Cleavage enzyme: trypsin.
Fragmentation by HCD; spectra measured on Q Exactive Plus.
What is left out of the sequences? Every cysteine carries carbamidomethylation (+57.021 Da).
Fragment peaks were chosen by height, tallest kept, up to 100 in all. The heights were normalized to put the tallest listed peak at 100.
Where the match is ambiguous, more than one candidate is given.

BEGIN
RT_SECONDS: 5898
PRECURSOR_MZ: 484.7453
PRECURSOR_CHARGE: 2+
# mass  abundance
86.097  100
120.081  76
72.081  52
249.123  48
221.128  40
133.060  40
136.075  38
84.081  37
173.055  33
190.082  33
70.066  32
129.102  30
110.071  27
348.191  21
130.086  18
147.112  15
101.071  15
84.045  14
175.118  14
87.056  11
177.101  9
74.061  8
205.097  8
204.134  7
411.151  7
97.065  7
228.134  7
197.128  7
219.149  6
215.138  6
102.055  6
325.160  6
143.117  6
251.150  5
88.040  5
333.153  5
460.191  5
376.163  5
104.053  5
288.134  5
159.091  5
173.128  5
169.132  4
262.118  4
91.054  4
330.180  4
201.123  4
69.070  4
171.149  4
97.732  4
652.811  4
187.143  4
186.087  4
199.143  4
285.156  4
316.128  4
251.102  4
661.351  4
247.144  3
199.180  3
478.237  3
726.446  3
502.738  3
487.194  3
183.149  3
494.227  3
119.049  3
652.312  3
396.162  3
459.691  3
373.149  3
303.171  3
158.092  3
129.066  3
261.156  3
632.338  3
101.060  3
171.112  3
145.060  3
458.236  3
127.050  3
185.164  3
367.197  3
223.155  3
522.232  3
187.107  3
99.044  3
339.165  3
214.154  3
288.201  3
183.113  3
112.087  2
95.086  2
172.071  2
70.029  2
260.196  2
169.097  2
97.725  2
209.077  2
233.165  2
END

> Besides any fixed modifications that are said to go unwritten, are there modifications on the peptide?
Nope.

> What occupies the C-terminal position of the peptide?
Asparagine, N.

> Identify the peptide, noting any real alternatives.
TFVVQGFGN
Confidence in the match: very high

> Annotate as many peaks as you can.
133.060 is y1; 190.082 is y2; 522.232 is y5; 249.123 is b2; 348.191 is b3; 632.338 is b6; 172.071 is y2-H2O; 173.055 is y2-NH3; 376.163 is y4-H2O; 330.180 is b3-H2O; 74.061 is a1; 221.128 is a2; 262.118 is int. GFG; 285.156 is int. VQG; 333.153 is int. QGF; 72.081 is immonium V; 84.045 is immonium Q-NH3; 87.056 is immonium N; 101.071 is immonium Q; 120.081 is immonium F

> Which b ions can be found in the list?
b2, b3 and b6.